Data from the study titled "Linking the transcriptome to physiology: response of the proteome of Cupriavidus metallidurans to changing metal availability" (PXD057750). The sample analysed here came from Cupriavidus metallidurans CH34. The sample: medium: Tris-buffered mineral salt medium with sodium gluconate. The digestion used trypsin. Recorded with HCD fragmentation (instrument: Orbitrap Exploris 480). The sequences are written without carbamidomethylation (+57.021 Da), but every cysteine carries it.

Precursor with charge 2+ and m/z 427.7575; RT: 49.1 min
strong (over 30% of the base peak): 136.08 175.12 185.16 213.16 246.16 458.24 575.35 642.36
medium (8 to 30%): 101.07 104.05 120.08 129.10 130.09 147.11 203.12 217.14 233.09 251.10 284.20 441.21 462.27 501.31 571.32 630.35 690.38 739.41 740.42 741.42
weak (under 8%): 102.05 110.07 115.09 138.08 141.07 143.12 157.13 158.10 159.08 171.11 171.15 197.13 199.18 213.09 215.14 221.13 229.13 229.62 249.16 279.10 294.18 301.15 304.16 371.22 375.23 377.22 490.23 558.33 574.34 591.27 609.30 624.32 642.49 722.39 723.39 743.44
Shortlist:
* IVALPDAR [almost certain, 99%]
Modifications: none; Elemental formula: C38H67N11O11; Monoisotopic mass: 853.5022 Da; Bonds covered: 6 of 7; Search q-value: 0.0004; Protein: LysM domain-containing protein (Rmet_3566, Q1LHD8); Organism: Cupriavidus metallidurans; Neutral mass: 853.500 Da; Order not shown by the fragments: P5-D6
Peak identities:
175.12: y(1) +R
246.16: y(2) +A
458.24: y(4) +PD
229.62: y(4)^2
571.32: y(5) +L
642.36: y(6) +A
741.42: y(7) +V
371.22: y(7)^2
213.16: b(2) +IV
284.20: b(3) +A
229.13: y(2)-NH3
441.21: y(4)-NH3
185.16: a(2)
143.12: int VA-CO
171.11: int VA
213.09: int PD